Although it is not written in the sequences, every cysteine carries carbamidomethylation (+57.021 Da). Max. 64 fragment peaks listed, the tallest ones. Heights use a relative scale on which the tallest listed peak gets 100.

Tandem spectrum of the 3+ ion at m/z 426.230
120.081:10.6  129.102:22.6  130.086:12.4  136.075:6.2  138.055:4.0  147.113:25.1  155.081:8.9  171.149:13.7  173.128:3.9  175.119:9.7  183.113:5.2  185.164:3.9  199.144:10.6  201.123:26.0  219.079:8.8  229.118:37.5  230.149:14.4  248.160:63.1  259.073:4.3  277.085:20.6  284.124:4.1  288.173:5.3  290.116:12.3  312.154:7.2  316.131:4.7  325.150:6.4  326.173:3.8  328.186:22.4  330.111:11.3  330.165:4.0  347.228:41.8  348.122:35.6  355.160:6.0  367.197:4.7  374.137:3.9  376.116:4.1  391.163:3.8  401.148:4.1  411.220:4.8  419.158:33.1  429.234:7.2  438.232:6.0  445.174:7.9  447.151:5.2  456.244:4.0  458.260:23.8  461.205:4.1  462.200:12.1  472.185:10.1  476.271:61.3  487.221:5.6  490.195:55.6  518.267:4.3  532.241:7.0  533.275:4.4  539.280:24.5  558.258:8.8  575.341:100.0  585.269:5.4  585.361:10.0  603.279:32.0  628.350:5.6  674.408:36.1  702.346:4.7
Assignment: AAM(ox)EALVVEVTK
Match confidence: 0.99
Modifications: oxidation on M3
Elemental formula: C55H97N13O19S
Monoisotopic mass: 1275.6744 Da
Backbone bonds with an ion: 9 of 11
Taxon: Homo sapiens
Neutral mass: 1275.668 Da
Fragment annotation:
  147.113 y1
  248.160 y2
  347.228 y3
  476.271 y4
  575.341 y5
  288.173 y5++
  674.408 y6
  290.116 b3
  419.158 b4
  490.195 b5
  603.279 b6
  702.346 b7
  129.102 y1-H2O
  130.086 y1-NH3
  230.149 y2-H2O
  458.260 y4-H2O
  355.160 b4-CH4SO
  401.148 b4-H2O
  472.185 b5-H2O
  539.280 b6-CH4SO
  585.269 b6-H2O
  391.163 a4
  462.200 a5
  171.149 int VV-CO
  173.128 int VT-CO
  183.113 int VT-H2O
  199.144 int VV
  201.123 int VT
  219.079 int AM(ox)
  229.118 int VE
  259.073 int M(ox)E-H2O
  277.085 int M(ox)E
  312.154 int EVT-H2O
  328.186 int VVE
  330.111 int AM(ox)E-H2O
  330.165 int EVT
  348.122 int AM(ox)E
  429.234 int VEVT
  461.205 int M(ox)EAL

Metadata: Source organism: Homo sapiens. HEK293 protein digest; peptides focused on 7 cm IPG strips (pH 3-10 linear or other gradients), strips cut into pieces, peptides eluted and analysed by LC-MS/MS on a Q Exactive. The sample: run type: fraction series; strain: HEK293; material: cells; dose: 250 µg peptide; fraction: 03. Cleavage enzyme: trypsin. Fragmented using HCD.